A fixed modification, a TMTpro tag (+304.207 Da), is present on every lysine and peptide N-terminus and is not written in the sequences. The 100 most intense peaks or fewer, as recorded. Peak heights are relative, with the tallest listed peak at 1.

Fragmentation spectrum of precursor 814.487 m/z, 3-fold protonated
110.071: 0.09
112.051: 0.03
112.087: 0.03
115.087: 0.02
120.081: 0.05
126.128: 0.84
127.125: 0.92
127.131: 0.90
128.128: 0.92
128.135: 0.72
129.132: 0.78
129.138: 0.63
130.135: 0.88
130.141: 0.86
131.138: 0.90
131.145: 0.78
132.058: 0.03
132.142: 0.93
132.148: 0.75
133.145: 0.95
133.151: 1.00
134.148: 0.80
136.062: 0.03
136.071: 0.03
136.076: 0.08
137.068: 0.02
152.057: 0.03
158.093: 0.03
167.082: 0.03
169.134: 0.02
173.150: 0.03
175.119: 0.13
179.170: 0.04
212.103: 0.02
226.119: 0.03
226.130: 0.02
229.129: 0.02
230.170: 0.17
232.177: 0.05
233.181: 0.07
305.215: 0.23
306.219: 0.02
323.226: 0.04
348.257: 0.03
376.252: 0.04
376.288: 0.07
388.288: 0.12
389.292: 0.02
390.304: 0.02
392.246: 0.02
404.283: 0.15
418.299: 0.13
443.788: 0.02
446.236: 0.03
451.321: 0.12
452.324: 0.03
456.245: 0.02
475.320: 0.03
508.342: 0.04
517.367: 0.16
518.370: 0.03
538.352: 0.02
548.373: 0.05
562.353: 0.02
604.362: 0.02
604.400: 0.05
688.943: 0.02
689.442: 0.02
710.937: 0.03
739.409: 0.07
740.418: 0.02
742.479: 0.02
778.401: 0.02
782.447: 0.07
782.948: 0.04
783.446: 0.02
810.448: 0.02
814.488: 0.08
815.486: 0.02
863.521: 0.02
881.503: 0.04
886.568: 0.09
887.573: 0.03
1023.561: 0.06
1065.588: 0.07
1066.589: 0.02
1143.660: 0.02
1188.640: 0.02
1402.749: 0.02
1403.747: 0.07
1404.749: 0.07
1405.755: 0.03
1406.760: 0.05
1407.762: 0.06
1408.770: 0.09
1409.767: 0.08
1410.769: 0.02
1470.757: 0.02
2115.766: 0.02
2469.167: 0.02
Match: VLSPTAAKPSPFEGK 99%
PTMs: only the fixed ones; Molecular formula: C94[13C]21H188N20[15N]6O30; Theoretical neutral mass: 2440.4511 Da; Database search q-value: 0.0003; From protein: Serine/threonine-protein phosphatase 1 regulatory subunit 10 (PPP1R10, Q96QC0); Taxon: Homo sapiens; Precursor neutral mass: 2440.439 Da
Interpreted peaks:
  451.321 y1
  508.342 y2
  881.503 y5
  1065.588 y7
  404.283 b1
  517.367 b2
  604.400 b3
  688.943 b8 2+
  376.288 a1
  814.488 precursor 3+
  120.081 immonium F
  305.215 tag ion
  126.128 reporter
  127.125 reporter
  127.131 reporter
  128.128 reporter
  128.135 reporter
  129.132 reporter
  129.138 reporter
  130.135 reporter
  130.141 reporter
  131.138 reporter
  131.145 reporter
  132.142 reporter
  132.148 reporter
  133.145 reporter
  133.151 reporter
  134.148 reporter
  306.219 tag ion iso1
  452.324 y1 iso1
  518.370 b2 iso1
  689.442 b8 2+ iso1
  1066.589 y7 iso1

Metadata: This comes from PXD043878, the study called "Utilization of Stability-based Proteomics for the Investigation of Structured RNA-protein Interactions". The sample derives from Homo sapiens. Recorded for this sample: strain: LNCaP; material: nuclear lysate. enzyme=trypsin. The mass spectrometer used was Orbitrap Exploris 480, with HCD as the fragmentation method.